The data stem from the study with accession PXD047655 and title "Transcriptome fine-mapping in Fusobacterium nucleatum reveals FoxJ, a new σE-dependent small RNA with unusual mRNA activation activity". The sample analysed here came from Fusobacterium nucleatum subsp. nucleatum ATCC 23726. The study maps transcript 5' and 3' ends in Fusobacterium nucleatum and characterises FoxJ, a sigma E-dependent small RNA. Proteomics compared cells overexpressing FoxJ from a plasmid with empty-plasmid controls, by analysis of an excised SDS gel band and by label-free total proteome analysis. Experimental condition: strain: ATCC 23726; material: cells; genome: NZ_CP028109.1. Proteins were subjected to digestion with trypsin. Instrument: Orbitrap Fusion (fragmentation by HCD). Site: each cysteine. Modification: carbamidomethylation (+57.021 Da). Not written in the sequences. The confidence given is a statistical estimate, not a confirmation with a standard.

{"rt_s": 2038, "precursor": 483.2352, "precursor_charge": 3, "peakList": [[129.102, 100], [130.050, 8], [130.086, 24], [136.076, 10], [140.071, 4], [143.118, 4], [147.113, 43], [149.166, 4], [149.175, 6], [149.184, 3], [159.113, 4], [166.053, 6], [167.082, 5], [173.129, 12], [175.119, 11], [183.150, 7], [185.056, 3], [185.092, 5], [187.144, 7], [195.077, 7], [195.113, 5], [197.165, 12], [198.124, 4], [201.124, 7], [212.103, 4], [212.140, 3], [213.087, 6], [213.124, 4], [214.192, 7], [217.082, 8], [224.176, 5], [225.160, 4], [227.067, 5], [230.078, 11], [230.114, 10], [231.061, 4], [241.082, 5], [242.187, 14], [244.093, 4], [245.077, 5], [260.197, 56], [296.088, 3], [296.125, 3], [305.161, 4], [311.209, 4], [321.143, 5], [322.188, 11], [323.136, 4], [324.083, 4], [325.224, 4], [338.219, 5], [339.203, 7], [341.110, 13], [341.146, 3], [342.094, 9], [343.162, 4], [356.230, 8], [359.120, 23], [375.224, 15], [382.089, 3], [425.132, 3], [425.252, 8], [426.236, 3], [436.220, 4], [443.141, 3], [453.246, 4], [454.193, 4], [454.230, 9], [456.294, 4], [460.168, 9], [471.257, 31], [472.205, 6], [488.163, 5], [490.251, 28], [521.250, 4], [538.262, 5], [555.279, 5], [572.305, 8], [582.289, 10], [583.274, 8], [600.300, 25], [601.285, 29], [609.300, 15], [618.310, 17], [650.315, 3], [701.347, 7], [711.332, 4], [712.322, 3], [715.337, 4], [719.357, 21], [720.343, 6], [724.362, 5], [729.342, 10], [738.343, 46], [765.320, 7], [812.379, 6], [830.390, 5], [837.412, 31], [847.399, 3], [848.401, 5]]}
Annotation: 129.10 y1-H2O, 130.09 y1-NH3, 147.11 y1, 212.10 TQ-H2O internal, 214.19 a2, 217.08 DE-CO internal, 224.18 b2-H2O, 225.16 b2-NH3, 227.07 DE-H2O internal, 230.08 ND internal, 230.11 TQ internal, 231.06 DD internal, 242.19 b2, 244.09 QD internal, 245.08 DE internal, 260.20 y2, 338.22 b3-H2O, 339.20 b3-NH3, 341.11 NDE-H2O internal, 343.16 IND internal, 356.23 b3, 359.12 NDE internal, 375.22 y3, 453.25 b4-H2O, 454.23 b4-NH3, 460.17 TQDD internal, 471.26 b4, 472.21 INDE internal, 488.16 NDEE internal, 490.25 y4, 572.31 a5, 582.29 b5-H2O, 583.27 b5-NH3, 600.30 b5, 601.29 y5-NH3, 618.31 y5, 701.35 y6-H2O, 711.33 b6-H2O, 712.32 b6-NH3, 719.36 y6, 729.34 b6, 812.38 b7-H2O, 830.39 b7, 848.40 y7
Call: KINDEETQDDLK
Certainty: secure
Close rivals: -
Elemental formula: C59H98N16O26; Mass error: -0.0 ppm; Intensity explained: 63%; Organism: Fusobacterium nucleatum; Order not shown by the fragments: K1-I2